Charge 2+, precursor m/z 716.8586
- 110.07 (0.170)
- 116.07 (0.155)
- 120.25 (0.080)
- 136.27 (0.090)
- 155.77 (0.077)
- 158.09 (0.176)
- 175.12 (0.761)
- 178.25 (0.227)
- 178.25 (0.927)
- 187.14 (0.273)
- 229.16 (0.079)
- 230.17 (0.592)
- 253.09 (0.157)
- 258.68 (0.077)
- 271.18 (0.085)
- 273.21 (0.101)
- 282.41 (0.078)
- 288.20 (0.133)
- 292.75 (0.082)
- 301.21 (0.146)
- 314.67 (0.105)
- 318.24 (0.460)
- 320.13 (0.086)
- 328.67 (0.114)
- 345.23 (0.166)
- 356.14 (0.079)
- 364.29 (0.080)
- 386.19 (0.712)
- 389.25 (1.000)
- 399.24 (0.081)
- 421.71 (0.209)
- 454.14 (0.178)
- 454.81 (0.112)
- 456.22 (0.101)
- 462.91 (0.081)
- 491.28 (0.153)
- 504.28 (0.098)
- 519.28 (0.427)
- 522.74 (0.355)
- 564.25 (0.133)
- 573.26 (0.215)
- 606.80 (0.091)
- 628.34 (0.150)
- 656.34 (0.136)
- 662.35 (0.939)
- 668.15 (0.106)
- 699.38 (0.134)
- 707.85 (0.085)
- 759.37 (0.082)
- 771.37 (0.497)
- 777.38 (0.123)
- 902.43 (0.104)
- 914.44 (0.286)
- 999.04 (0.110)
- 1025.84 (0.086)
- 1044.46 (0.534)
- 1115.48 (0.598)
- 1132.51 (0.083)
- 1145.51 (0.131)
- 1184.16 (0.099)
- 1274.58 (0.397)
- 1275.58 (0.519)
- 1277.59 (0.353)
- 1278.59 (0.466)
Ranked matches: {"[+229.1629]-AW[+31.9898]HDASDTIR": 0.90}
Modifications: a TMT 6/10/11-plex tag on the N-terminus and dioxidation on W2 | Calculated monoisotopic mass: 1431.6945 Da | Precursor error: +5.7 ppm | Explained intensity: 56% | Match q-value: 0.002 | Protein match: Alkyl hydroperoxide reductase C (Dhaf_0476, B8FTZ4) | Protein's organism: Desulfitobacterium hafniense
Fragment annotation:
- 110.07 (0.170) "imm(H)"
- 116.07 (0.155) "?"
- 120.25 (0.080) "?"
- 136.27 (0.090) "?"
- 155.77 (0.077) "?"
- 158.09 (0.176) "y1-NH3"
- 175.12 (0.761) "y1"
- 178.25 (0.227) "?"
- 178.25 (0.927) "?"
- 187.14 (0.273) "?"
- 229.16 (0.079) "?"
- 230.17 (0.592) "cleaved tag"
- 253.09 (0.157) "internal-HD"
- 258.68 (0.077) "?"
- 271.18 (0.085) "y2-NH3"
- 273.21 (0.101) "a1"
- 282.41 (0.078) "?"
- 288.20 (0.133) "y2"
- 292.75 (0.082) "?"
- 301.21 (0.146) "b1"
- 314.67 (0.105) "?"
- 318.24 (0.460) "?"
- 320.13 (0.086) "?"
- 328.67 (0.114) "?"
- 345.23 (0.166) "?"
- 356.14 (0.079) "internal-W[+31.9898]H"
- 364.29 (0.080) "?"
- 386.19 (0.712) "?"
- 389.25 (1.000) "y3"
- 399.24 (0.081) "?"
- 421.71 (0.209) "b5^2"
- 454.14 (0.178) "?"
- 454.81 (0.112) "?"
- 456.22 (0.101) "b6-H2O^2"
- 462.91 (0.081) "?"
- 491.28 (0.153) "a2"
- 504.28 (0.098) "y4"
- 519.28 (0.427) "b2"
- 522.74 (0.355) "b7^2"
- 564.25 (0.133) "b8-H2O^2"
- 573.26 (0.215) "b8^2"
- 606.80 (0.091) "?"
- 628.34 (0.150) "a3"
- 656.34 (0.136) "b3"
- 662.35 (0.939) "y6"
- 668.15 (0.106) "?"
- 699.38 (0.134) "?"
- 707.85 (0.085) "precursor-H2O^2"
- 759.37 (0.082) "y7-H2O"
- 771.37 (0.497) "b4"
- 777.38 (0.123) "y7"
- 902.43 (0.104) "?"
- 914.44 (0.286) "y8"
- 999.04 (0.110) "?"
- 1025.84 (0.086) "?"
- 1044.46 (0.534) "b7"
- 1115.48 (0.598) "y9-NH3"
- 1132.51 (0.083) "y9"
- 1145.51 (0.131) "b8"
- 1184.16 (0.099) "?"
- 1274.58 (0.397) "?"
- 1275.58 (0.519) "?"
- 1277.59 (0.353) "?"
- 1278.59 (0.466) "?"

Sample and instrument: The sample derives from Desulfitobacterium hafniense DCB-2. Sample details: strain: DCB-2; material: cells; extract: OFF-Gel peptide fraction; fraction: 04. The digest was prepared with trypsin. Fragmentation by HCD; spectra measured on Orbitrap Fusion Lumos.